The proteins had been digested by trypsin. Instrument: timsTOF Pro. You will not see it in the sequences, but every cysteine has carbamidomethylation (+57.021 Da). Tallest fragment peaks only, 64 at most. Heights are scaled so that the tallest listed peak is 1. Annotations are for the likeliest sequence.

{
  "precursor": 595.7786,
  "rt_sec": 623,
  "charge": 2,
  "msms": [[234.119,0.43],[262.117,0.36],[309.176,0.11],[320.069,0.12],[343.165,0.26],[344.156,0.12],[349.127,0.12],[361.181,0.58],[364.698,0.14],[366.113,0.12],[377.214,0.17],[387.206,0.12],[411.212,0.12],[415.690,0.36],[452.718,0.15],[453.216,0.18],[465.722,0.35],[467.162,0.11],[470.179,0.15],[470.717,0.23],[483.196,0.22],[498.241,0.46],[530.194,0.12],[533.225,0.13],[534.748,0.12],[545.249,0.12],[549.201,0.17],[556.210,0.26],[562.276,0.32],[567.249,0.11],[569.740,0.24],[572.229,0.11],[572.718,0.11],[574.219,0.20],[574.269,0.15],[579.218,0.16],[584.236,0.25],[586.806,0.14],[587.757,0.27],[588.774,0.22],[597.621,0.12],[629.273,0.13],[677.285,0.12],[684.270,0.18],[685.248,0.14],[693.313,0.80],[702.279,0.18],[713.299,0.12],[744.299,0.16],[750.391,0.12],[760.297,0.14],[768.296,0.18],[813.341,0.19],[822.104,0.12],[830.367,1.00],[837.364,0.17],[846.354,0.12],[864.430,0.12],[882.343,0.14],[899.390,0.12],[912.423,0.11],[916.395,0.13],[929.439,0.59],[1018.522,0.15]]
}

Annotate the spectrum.
y5+ at 562.276, y6+ +M at 693.313, y7+ +H at 830.367, y7++ at 415.690, y8+ +V at 929.439, b2+ +NF at 262.117, b3+ +V at 361.181, b4+ +H at 498.241, b5+ +M at 629.273, b6+ +D at 744.299, b8+ +TA at 916.395, y5-NH3+ at 545.249, y7-NH3+ at 813.341, y8-NH3+ at 912.423, b3-NH3+ at 344.156, a2+ at 234.119, int. VHMD at 483.196

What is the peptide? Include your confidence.
NFVHMDTAQK, high

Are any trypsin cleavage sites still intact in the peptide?
Zero.